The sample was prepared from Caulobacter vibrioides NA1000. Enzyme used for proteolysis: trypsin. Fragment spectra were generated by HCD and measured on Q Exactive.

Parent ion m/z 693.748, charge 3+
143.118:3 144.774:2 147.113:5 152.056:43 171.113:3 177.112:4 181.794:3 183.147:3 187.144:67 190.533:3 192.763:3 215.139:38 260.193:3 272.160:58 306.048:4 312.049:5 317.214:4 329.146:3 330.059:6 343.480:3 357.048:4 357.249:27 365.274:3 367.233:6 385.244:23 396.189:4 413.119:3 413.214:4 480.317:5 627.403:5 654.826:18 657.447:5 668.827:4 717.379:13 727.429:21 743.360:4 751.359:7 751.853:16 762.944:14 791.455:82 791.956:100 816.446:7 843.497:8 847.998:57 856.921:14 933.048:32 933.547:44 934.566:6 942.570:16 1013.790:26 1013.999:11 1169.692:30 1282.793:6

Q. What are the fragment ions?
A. internal LG-CO at 143.118 | y1 at 147.113 | internal LG at 171.113 | a2 at 187.144 | b2 at 215.139 | y2 at 260.193 | b3 at 272.160 | y3 at 317.214 | a4 at 357.249 | b4-H2O at 367.233 | b4 at 385.244 | b5-H2O at 480.317 | y6 at 657.447 | y15²⁺ at 727.429 | y16²⁺ at 762.944 | y17²⁺ at 791.455 | y17²⁺ 13C at 791.956 | y8 at 843.497 | y18²⁺ at 847.998 | y20²⁺ at 933.048 | y20²⁺ 13C at 933.547 | y9 at 942.570 | y12 at 1169.692 | y13 at 1282.793

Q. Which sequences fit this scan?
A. TLGLIGAGNIGGIVADRALGLK
Confidence: near certain, 99%
Alternative assignments: none

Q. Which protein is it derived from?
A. D-3-phosphoglycerate dehydrogenase (CCNA_03322, A0A0H3CCT7), residues 144 to 165.